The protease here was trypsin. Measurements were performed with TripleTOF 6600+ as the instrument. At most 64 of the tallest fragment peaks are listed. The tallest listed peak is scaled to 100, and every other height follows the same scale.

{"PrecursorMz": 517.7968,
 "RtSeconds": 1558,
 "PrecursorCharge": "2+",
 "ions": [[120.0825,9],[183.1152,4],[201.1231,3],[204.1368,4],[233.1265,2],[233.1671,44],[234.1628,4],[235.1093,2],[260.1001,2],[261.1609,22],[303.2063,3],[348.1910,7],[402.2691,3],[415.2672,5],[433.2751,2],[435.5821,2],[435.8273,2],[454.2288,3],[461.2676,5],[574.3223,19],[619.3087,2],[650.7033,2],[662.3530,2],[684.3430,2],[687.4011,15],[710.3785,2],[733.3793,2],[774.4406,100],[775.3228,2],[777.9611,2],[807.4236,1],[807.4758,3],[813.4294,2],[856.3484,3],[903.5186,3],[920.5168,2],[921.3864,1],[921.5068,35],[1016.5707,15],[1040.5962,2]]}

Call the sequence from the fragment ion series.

Precursor m/z 517.7968 at 2+ works out to 1033.579 Da neutral mass.

Start at 19.018 (water plus a proton) and follow the y series from the C-terminus:
y2 204.1368: +185.1190 = a gap that may be G + K (this step gives no order)
y3 303.2063: +99.0695 = V
y4 402.2691: +99.0628 = V
y6 574.3223: +172.0532 = a gap that may be D + G (this step gives no order)
y7 687.4011: +113.0788 = L/I
y8 774.4406: +87.0395 = S
y9 921.5068: +147.0662 = F
From the last y ion to the intact peptide (MH+): 113.08 = L/I

b ladder from the N-terminus, baseline proton = 1.007:
b2 261.1609: +260.1536 = a gap that may be F + L/I (this step gives no order)
b3 348.1910: +87.0301 = S
b4 461.2676: +113.0766 = L/I

Combined: LFSL[172.0532]VV[185.1190]. These steps give only the mass of each gap. Each L may be isoleucine.

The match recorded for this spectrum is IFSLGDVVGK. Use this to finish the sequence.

172.0532 Da is GD, whose residues add up to 172.048.
185.1190 Da is GK, whose residues add up to 185.116.
The whole peptide comes to 1033.581 Da, against 1033.579 measured.

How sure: 99%
Explained peaks: [(204.1368, "y2"), (303.2063, "y3"), (402.2691, "y4"), (574.3223, "y6"), (687.4011, "y7"), (774.4406, "y8"), (921.5068, "y9"), (261.1609, "b2"), (348.1910, "b3"), (461.2676, "b4"), (233.1671, "a2"), (183.1152, "int. SL-18"), (201.1231, "int. SL"), (235.1093, "int. FS"), (120.0825, "imm(F)")]